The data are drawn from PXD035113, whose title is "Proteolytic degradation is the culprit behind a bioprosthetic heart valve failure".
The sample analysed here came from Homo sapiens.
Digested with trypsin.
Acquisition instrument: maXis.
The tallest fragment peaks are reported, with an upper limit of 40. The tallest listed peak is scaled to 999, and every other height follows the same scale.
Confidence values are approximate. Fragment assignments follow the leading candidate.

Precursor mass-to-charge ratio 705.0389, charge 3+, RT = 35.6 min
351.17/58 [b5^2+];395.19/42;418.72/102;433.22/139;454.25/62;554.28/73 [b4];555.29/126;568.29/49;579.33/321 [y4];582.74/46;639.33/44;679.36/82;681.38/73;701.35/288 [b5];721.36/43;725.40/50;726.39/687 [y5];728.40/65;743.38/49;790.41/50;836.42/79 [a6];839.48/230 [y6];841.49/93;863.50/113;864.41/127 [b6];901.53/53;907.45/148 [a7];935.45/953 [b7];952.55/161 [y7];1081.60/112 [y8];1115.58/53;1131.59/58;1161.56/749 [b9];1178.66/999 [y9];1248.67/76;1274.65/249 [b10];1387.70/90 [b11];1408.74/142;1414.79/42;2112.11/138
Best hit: RHPYFYAPELLFFAK(cm)R
P(correct): 70%